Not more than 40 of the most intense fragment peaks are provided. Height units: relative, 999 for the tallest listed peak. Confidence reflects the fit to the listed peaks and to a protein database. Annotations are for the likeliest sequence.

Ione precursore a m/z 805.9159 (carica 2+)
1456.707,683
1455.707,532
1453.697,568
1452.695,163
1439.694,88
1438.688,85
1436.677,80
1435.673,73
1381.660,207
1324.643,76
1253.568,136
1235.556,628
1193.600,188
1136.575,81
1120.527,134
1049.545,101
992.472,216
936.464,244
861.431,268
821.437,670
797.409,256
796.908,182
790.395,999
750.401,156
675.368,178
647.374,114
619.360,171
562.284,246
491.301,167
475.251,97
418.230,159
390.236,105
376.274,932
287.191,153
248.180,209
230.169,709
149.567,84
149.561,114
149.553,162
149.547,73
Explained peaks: y(1) (376.274); y(2) (491.301); y(3) (619.360); y(4) (750.401); y(5) (821.437); y(6) (936.464); y(7) (1049.545); y(8) (1136.575); y(9) (1193.600); y(10) (1324.643); b(1) (287.191); b(2) (418.230); b(3) (475.251); b(4) (562.284); b(5) (675.368); b(6) (790.395); b(7) (861.431); b(8) (992.472); b(9) (1120.527); b(10) (1235.556); a(2) (390.236); a(5) (647.374); parent-18^2+ (796.908); parent-17^2+ (797.409); cleaved tag (230.169)
Sequences that fit:
1) (tmt)-GMGSIDAMQDK(tmt) [99%]
Theoretical neutral mass: 1609.8210 Da | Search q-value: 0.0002

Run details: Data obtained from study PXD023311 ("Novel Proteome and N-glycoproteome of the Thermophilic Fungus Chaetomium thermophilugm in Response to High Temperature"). Organism: Thermochaetoides thermophila. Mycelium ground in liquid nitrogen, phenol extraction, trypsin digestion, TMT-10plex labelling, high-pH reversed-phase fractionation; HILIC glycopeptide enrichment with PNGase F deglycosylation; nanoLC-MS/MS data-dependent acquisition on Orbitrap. The sample: strain: CGMCC 3.17990; material: mycelium; medium: CCM medium; time: 3 days growth; temperature: 30, 50 and 55 °C mixed in one TMT set; fraction: 14. The proteins had been digested by trypsin. Instrument: Q Exactive Plus; fragmentation: HCD.